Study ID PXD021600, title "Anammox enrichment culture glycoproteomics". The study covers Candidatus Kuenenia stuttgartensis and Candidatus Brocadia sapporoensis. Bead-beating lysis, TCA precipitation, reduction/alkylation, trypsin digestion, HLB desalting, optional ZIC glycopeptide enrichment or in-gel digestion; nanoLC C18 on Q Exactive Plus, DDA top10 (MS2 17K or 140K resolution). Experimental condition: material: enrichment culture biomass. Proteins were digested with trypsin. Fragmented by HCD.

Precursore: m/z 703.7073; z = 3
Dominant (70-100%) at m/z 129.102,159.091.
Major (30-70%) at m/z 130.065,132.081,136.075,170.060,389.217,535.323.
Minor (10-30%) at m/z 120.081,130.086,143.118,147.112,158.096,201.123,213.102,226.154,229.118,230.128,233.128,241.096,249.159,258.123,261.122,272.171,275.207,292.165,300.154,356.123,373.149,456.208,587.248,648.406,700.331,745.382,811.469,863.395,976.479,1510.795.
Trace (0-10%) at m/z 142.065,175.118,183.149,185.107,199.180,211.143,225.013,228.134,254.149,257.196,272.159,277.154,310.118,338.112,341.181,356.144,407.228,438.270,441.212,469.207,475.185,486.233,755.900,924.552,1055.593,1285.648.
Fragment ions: y_1 = 147.112; y_2 = 275.207; y_3 = 438.270; y_4 = 535.323; y_5 = 648.406; y_6 = 811.469; y_7 = 924.552; y_8 = 1055.593; y_10 = 1285.648; y_12 = 1510.795; y_12^2 = 755.900; b_2 = 258.123; b_3 = 373.149; b_4 = 486.233; y_1-H2O = 129.102; y_1-NH3 = 130.086; y_2-H2O = 257.196; a_2 = 230.128; int ADI = 300.154; int PKD = 341.181; int PYK = 389.217; int PKDD = 456.208; int DDML = 475.185; int PKDDM = 587.248; int PKDDML = 700.331; Imm-Y = 136.075; Imm-W = 159.091
Candidate sequences:
1) WADILPKDDMLYLPYKK	99%
Modifications: none
Elemental formula: C101H153N21O26S
Backbone bonds with an ion: 13 of 16
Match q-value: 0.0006
From protein: Hypothetical (Triheme) protein (KsCSTR_28140, Q1Q0T9)
Residues: 218-234
Organism: Kuenenia stuttgartiensis
Measured neutral mass: 2108.100 Da